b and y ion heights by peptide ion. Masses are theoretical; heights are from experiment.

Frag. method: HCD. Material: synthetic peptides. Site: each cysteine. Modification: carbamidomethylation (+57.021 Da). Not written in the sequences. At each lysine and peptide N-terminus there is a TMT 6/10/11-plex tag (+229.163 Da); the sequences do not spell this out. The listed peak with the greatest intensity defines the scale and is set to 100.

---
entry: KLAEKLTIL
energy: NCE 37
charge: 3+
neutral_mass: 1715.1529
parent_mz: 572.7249
ms2:
  132.102: 9  # y1
  245.186: 27  # y2
  294.218: 100  # b1^2+
  350.760: 73  # b2^2+
  386.278: 91  # b3^2+
  450.800: 100  # b4^2+
  459.318: 18  # y4
  587.428: 27  # b1
  629.429: 82  # b5^2+
  685.971: 55  # b6^2+
  736.494: 91  # b7^2+
  793.036: 9  # b8^2+
  816.576: 36  # y5
  900.592: 18  # b4
  945.618: 36  # y6
  1016.655: 36  # y7
  1129.739: 27  # y8

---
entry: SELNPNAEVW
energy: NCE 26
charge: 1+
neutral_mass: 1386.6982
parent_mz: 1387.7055
ms2:
  317.202: 2  # b1
  446.245: 8  # b2
  559.329: 16  # b3
  673.372: 75  # b4
  715.341: 12  # y6
  770.425: 6  # b5
  829.384: 3  # y7
  884.468: 17  # b6
  955.505: 29  # b7
  1084.547: 74  # b8
  1183.616: 100  # b9

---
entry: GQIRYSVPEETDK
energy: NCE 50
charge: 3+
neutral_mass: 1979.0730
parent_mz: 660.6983
ms2:
  287.192: 28  # b1
  342.721: 19  # b4^2+
  376.276: 57  # y1
  415.250: 100  # b2
  424.253: 2  # b5^2+
  467.769: 6  # b6^2+
  491.303: 14  # y2
  517.303: 3  # b7^2+
  528.334: 34  # b3
  565.830: 2  # b8^2+
  592.350: 14  # y3
  630.351: 5  # b9^2+
  684.435: 5  # b4
  721.393: 8  # y4
  847.499: 5  # b5
  934.531: 6  # b6
  947.488: 8  # y6
  1259.695: 2  # b9

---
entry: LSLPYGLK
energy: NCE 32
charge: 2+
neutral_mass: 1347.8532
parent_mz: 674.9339
ms2:
  343.254: 29  # b1
  376.276: 18  # y1
  403.752: 3  # y5^2+
  430.286: 34  # b2
  489.360: 4  # y2
  543.370: 59  # b3
  546.381: 13  # y3
  640.423: 2  # b4
  709.445: 7  # y4
  803.486: 6  # b5
  806.497: 100  # y5
  860.508: 5  # b6
  919.581: 13  # y6
  973.592: 8  # b7
  1006.613: 29  # y7

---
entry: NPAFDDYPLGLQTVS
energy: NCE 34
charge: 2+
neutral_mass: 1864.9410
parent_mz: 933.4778
ms2:
  205.118: 2  # y2
  344.213: 36  # b1
  434.225: 2  # y4
  441.266: 3  # b2
  512.303: 20  # b3
  659.371: 15  # b4
  774.398: 16  # b5
  814.467: 4  # y8
  889.425: 86  # b6
  1052.489: 100  # b7
  1149.541: 6  # b8
  1262.625: 19  # b9
  1319.647: 20  # b10
  1432.731: 9  # b11
  1560.790: 1  # b12

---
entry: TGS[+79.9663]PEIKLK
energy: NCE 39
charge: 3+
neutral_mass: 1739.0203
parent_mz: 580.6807
ms2:
  331.218: 9  # b1
  376.276: 25  # y1
  388.239: 11  # b2
  423.812: 10  # y3^2+
  480.355: 25  # y4^2+
  489.360: 14  # y2
  544.876: 3  # y5^2+
  555.238: 2  # b3
  593.402: 100  # y6^2+
  626.341: 1  # b7^2+
  682.883: 1  # b8^2+
  781.333: 2  # b5
  846.618: 3  # y3
  894.417: 1  # b6
  959.702: 1  # y4

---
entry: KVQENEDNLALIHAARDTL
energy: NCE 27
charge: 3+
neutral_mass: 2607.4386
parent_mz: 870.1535
ms2:
  294.218: 2  # b1^2+
  343.752: 3  # b2^2+
  392.209: 18  # y7^2+
  407.781: 5  # b3^2+
  448.751: 9  # y8^2+
  472.302: 17  # b4^2+
  504.278: 5  # y4
  505.293: 6  # y9^2+
  529.324: 6  # b5^2+
  540.812: 9  # y10^2+
  575.315: 13  # y5
  587.428: 6  # b1
  593.845: 17  # b6^2+
  597.354: 4  # y11^2+
  646.352: 31  # y6
  651.359: 63  # b7^2+
  654.375: 10  # y12^2+
  686.497: 2  # b2
  708.380: 62  # b8^2+
  711.889: 2  # y13^2+
  764.922: 72  # b9^2+
  783.411: 63  # y7
  800.441: 100  # b10^2+
  833.431: 4  # y15^2+
  856.983: 86  # b11^2+
  896.495: 32  # y8
  913.525: 27  # b12^2+
  982.054: 13  # b13^2+
  1009.579: 26  # y9
  1017.573: 8  # b14^2+
  1053.091: 3  # b15^2+
  1080.616: 24  # y10
  1193.700: 6  # y11
  1301.710: 5  # b7
  1307.743: 9  # y12
  1422.770: 3  # y13